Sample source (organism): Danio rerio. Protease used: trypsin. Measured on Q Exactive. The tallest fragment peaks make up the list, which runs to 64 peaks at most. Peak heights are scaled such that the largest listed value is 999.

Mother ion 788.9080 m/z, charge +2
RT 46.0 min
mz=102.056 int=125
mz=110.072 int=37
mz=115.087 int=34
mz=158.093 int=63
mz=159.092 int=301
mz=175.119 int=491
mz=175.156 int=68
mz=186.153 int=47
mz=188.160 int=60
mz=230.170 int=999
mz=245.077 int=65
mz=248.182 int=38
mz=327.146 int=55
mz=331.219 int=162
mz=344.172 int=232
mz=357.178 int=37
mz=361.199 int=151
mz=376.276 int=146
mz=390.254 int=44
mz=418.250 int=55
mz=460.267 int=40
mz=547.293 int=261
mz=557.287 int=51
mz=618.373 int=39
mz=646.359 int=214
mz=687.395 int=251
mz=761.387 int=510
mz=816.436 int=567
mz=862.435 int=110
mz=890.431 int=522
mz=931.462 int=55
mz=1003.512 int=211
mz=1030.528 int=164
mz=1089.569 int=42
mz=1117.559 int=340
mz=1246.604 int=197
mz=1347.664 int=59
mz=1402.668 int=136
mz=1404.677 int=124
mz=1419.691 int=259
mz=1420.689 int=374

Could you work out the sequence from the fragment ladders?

At charge 2+, a precursor m/z of 788.9080 gives a neutral mass of 1575.801 Da.

y ions read from the C-terminal end; the starting point is water plus a proton (19.018):
y1 175.119: +156.101 = R
y2 361.199: +186.080 = W
y3 460.267: +99.068 = V
y5 687.395: +227.128 = a gap (could be A + R, or L/I + N, or Q + V, in either order)
y6 816.436: +129.041 = E
y7 931.462: +115.026 = D
y8 1030.528: +99.066 = V
y10 1246.604: +216.076 = a gap (could be D + T, or E + S, in either order)
Gap from the last y ion to MH+: 330.20 = T with the terminal +229.16

b ladder as read from the N-terminus, with a proton (1.007) as the base:
b1 331.219: +330.212 = T with the terminal +229.16
b2 418.250: +87.031 = S
b3 547.293: +129.043 = E
b4 646.359: +99.066 = V
b5 761.387: +115.028 = D
b6 890.431: +129.044 = E
b7 1003.512: +113.081 = L/I
b8 1117.559: +114.047 = N
Gap from the last b ion to MH+ - H2O: 441.24 = residues left unassigned

Sequence matched: (+229.16)-TSEVDELNVWR (theoretical mass 1575.810 Da). Telling L from I takes more than these masses.

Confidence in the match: 99%
Interpreted peaks:
imm(E): 102.056
y1-NH3: 158.093
imm(W): 159.092
y1: 175.119
tag ion: 230.170
internal DE: 245.077
b1: 331.219
y2-NH3: 344.172
internal ELN: 357.178
y2: 361.199
a2: 390.254
b2: 418.250
y3: 460.267
b3: 547.293
y4-NH3: 557.287
b4: 646.359
y5: 687.395
b5: 761.387
y6: 816.436
a6: 862.435
b6: 890.431
y7: 931.462
b7: 1003.512
y8: 1030.528
a8: 1089.569
b8: 1117.559
y10: 1246.604